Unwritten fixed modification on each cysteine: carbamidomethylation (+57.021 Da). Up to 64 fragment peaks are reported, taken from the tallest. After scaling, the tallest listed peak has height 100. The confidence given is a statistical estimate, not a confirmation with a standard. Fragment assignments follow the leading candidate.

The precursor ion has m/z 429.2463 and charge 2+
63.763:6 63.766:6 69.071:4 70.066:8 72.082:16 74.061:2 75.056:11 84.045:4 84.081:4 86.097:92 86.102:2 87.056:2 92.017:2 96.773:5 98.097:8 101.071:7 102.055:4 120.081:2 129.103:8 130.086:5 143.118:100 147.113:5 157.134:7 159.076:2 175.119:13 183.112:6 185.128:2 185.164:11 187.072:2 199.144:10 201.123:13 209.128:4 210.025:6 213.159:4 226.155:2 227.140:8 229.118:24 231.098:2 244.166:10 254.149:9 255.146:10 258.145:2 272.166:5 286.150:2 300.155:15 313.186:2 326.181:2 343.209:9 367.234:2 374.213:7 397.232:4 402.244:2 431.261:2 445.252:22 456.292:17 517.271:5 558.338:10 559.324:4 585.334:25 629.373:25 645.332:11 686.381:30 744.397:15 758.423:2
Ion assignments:
mz,ion
84.045,imm(Q-NH3)
86.097,imm(L/I)
101.071,imm(Q)
175.119,y1
201.123,a2
229.118,b2
286.150,y2-NH3
300.155,b3
374.213,y3
445.252,y4
558.338,y5
629.373,y6
744.397,y7
Hits:
  IDALAAQR - 0.99
Modifications: none
Molecular formula: C36H64N12O12
Mass error: +1.6 ppm
Share of listed intensity explained: 37%
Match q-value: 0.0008
Residues whose order the peaks leave open: A6-Q7

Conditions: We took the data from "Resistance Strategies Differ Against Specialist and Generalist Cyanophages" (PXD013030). Conditions of this sample: organism: Synechococcus; treatment: cyanophage infection. Proteins were digested with trypsin. Fragmentation was carried out by HCD, with Q Exactive as the instrument.